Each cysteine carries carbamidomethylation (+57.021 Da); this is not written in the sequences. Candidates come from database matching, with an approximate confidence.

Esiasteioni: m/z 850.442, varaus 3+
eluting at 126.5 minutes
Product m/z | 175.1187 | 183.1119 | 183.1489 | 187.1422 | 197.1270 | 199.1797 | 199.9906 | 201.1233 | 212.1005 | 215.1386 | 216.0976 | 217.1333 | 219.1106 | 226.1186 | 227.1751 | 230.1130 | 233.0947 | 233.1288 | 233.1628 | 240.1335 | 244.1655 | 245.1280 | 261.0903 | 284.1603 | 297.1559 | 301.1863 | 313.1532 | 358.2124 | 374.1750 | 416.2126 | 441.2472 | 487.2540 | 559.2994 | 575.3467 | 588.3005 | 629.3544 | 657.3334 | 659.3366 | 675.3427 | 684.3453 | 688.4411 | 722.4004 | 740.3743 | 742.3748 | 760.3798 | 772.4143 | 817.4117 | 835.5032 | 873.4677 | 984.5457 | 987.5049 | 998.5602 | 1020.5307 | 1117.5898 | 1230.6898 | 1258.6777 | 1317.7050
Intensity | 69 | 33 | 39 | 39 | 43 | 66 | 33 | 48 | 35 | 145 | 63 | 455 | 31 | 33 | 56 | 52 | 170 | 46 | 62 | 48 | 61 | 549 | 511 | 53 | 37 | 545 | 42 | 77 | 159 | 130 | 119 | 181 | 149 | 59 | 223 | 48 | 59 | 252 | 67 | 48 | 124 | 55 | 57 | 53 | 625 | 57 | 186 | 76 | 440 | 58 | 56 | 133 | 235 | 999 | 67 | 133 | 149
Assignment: MELSTLTQTNISLPFITATADGPK
Match probability: 0.99
Monoisotopic mass: 2548.3095 Da
Backbone bonds with an ion: 15 of 23
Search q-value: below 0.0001
Organism: Glycine max
Peaks accounted for:
- 1117.5898: y11
- 760.3798: y8
- 245.1280: int. PF
- 301.1863: y3
- 261.0903: b2
- 217.1333: int. PF-28
- 873.4677: y9
- 659.3366: y7
- 1020.5307: y10
- 588.3005: y6
- 487.2540: y5
- 233.0947: a2
- 374.1750: b3
- 559.2994: y11(2+)
- 1317.7050: y13
- 215.1386: int. TL
- 416.2126: y4
- 358.2124: int. LPF
- 1230.6898: y12
- 675.3427: b6
- 216.0976: int. TN
- 244.1655: y2
- 657.3334: b6-18
- 284.1603: y3-17
- 742.3748: y8-18
- 230.1130: int. TQ
- 201.1233: int. LS
- 197.1270: int. TL-18
- 187.1422: int. TL-28
- 183.1119: int. LS-18

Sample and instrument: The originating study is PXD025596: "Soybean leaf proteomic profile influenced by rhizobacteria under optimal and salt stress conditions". Sampled organism(s): Glycine max. Conditions of this sample: material: leaf; setting: growth chamber, vermiculite; time: 28 days after planting. Protein digestion was performed with trypsin. Source instrument: Q Exactive HF.